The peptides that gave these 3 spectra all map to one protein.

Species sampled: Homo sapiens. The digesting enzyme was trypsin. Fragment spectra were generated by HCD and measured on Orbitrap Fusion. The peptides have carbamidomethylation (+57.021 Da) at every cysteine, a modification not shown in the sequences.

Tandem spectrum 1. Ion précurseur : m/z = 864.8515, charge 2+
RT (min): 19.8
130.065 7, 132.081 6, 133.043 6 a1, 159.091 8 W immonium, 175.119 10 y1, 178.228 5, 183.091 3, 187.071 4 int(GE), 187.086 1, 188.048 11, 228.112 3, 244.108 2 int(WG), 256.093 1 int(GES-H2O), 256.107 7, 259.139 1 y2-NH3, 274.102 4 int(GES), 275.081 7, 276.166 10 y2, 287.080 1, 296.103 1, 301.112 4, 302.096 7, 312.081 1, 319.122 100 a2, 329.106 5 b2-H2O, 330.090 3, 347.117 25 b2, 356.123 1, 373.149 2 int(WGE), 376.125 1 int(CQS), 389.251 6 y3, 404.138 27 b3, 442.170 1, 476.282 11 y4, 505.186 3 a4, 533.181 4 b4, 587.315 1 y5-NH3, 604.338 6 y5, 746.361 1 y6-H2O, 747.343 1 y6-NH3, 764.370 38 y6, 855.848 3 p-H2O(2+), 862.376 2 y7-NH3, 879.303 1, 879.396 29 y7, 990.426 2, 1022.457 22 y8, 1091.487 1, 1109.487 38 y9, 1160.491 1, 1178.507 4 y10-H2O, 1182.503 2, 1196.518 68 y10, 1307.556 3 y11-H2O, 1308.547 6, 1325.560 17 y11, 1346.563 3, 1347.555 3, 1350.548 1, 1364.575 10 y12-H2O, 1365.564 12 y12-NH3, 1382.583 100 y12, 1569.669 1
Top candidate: CWGESSE(me)DCQSLTR, probability 90%

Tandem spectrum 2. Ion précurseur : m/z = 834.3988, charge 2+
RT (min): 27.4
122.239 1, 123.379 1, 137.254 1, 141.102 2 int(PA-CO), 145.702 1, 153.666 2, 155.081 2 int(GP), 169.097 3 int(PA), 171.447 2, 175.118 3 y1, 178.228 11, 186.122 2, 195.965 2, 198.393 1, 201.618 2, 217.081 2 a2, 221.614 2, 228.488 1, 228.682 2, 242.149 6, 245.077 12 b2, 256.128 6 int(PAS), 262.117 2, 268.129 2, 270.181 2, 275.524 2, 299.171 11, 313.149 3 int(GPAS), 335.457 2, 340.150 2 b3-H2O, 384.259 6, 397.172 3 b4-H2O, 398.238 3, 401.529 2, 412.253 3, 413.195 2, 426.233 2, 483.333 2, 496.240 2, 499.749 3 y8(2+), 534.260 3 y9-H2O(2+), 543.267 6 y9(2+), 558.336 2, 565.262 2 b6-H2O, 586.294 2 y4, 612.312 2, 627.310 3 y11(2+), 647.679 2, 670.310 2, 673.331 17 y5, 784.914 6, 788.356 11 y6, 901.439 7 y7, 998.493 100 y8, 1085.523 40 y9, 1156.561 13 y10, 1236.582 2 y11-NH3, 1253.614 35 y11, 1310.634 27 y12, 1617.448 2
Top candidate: EDLGPASPLDSTFYR, probability 99%

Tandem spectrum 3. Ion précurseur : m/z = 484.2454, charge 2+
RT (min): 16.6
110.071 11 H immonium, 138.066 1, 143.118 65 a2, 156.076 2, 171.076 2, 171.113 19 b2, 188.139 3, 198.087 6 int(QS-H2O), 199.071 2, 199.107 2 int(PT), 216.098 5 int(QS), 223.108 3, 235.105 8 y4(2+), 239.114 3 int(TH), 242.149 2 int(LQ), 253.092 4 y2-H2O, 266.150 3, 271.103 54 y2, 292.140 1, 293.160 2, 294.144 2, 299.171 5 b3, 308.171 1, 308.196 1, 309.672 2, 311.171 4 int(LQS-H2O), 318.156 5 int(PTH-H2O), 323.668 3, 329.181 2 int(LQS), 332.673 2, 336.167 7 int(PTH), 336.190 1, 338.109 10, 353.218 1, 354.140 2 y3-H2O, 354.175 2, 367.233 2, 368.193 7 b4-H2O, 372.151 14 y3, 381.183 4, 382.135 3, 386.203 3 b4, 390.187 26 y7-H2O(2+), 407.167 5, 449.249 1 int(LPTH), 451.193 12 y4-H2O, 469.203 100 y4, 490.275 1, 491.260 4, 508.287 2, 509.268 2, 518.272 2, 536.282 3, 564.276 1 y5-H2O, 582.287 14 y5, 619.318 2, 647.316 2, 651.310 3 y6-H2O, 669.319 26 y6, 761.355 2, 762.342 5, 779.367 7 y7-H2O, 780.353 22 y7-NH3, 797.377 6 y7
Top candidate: GLQSLPTHD, probability 99%

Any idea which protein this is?
Receptor tyrosine-protein kinase erbB-2 (ERBB2, P04626).

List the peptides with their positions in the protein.
CWGESSEDCQSLTR (204-217), EDLGPASPLDSTFYR (992-1006), GLQSLPTHD (1097-1105).

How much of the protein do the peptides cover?
Coverage by residue: 38 of 1255 (3%).